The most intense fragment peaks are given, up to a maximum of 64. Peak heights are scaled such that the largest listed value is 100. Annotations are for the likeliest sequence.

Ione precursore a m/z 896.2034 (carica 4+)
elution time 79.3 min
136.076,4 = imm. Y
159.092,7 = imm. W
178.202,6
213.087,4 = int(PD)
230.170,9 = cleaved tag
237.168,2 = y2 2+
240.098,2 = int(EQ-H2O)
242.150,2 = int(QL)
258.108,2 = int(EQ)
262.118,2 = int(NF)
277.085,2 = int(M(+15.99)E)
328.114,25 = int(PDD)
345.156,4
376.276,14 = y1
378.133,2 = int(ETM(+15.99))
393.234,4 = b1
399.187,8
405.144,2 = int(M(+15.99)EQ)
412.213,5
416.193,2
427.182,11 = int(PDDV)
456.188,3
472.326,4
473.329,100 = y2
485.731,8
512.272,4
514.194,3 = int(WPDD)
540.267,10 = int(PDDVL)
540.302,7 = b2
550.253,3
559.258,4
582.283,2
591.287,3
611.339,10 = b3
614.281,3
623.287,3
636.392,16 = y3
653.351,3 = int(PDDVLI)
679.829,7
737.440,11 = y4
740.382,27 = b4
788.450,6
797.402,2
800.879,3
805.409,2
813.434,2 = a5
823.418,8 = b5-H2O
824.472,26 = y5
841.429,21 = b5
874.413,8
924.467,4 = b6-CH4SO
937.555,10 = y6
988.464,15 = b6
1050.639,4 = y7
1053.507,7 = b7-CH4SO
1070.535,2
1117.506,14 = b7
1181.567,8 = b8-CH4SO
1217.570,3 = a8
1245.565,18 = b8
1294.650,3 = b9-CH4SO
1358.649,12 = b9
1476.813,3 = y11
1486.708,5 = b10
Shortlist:
#1 (+229.16)-YFAETM(+15.99)EQLQNFTAWPDDVLISTYPK(+229.16): near certain
PTMs: a TMT 6/10/11-plex tag on the N-terminus, oxidation on M6 and a TMT 6/10/11-plex tag on K26 | Elemental formula: C160[13C]8H247N33[15N]2O49S | Calculated monoisotopic mass: 3580.7842 Da | Precursor mass error: +0.1 ppm | Order taken from the database: N11-W15, P16-V19

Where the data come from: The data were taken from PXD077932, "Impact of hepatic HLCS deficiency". Sample source (organism): Mus musculus. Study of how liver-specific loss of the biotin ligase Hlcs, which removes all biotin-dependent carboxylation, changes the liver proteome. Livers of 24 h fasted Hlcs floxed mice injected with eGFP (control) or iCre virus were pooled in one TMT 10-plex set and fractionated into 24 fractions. The sample: run type: fraction series; material: liver; genotype: Hlcs floxed; time: 24 h fasted; tmt mix: eGFP-injected control and iCre-injected Hlcs liver knockout; fraction: 7. The protein sample was treated with trypsin for digestion. Acquisition details: instrument Orbitrap Fusion Lumos, fragmentation HCD.